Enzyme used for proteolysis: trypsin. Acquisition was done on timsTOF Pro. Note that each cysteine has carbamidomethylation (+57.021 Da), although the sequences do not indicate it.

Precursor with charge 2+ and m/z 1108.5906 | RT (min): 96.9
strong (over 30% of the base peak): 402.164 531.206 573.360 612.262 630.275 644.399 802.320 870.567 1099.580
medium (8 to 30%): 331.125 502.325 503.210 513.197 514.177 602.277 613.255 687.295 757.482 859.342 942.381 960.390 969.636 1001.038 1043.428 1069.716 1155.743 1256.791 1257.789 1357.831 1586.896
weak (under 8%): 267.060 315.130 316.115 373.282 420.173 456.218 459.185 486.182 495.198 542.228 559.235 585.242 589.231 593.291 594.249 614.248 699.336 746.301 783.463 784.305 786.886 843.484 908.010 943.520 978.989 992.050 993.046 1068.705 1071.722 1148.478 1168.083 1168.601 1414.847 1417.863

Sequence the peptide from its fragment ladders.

Precursor m/z 1108.5906 at 2+ works out to 2215.167 Da neutral mass.

y series read C-terminus first; origin at water plus a proton (19.018):
y? 373.282: +354.264 = a stretch of undetermined residues
y? 502.325: +129.043 = E
y? 573.360: +71.035 = A
y? 644.399: +71.039 = A
y? 757.482: +113.083 = L/I
y? 870.567: +113.085 = L/I
y? 969.636: +99.069 = V
y? 1068.705: +99.069 = V
y? 1155.743: +87.038 = S
y? 1256.791: +101.048 = T
y? 1357.831: +101.040 = T
y? 1414.847: +57.016 = G
y? 1586.896: +172.049 = a gap, perhaps D + G
Interval from the last y ion to the full peptide (MH+): 629.28 = a stretch of undetermined residues

b series, read from the N-terminus, beginning at a proton (1.007):
b? 331.125: +330.118 = a stretch of undetermined residues
b? 402.164: +71.039 = A
b? 531.206: +129.042 = E
b? 630.275: +99.069 = V
b? 687.295: +57.020 = G
b? 802.320: +115.025 = D
b? 859.342: +57.022 = G
b? 960.390: +101.048 = T
b? 1148.478: +188.088 = a gap, perhaps S + T

Sequence with mass gaps: [gap 330.118]AEVGDGTTSVVLLAAE[gap 354.264]. I and L are not distinguished.

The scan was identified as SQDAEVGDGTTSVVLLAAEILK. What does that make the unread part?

330.118 Da is SQD, whose residues add up to 330.118.
354.264 Da is ILK, whose residues add up to 354.263.
The whole peptide comes to 2215.158 Da, against 2215.167 measured.

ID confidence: 99%
Explained peaks: b5 at 531.206; b6 at 630.275; y6 at 644.399; prec-H2O++ at 1099.580; b4 at 402.164; y8 at 870.567; y5 at 573.360; b6-H2O at 612.262; b8 at 802.320; y7 at 757.482; b5-H2O at 513.197; y4 at 502.325; b7 at 687.295; b3 at 331.125; y9 at 969.636; b6-NH3 at 613.255; a6 at 602.277; b10 at 960.390; y12 iso1 at 1257.789; b9 at 859.342; y16 at 1586.896; y12 at 1256.791; a5 at 503.210; y11 at 1155.743; y20++ at 1001.038; b5-NH3 at 514.177; b10-H2O at 942.381; b11-H2O at 1043.428; y13 at 1357.831; internal DAE at 316.115; b8-H2O at 784.305; y18++ at 908.010; b12 at 1148.478; y17++ at 843.484; y3 at 373.282; y14 at 1414.847; y10 at 1068.705; internal QDA at 315.130; y19++ at 943.520; y20-H2O++ at 992.050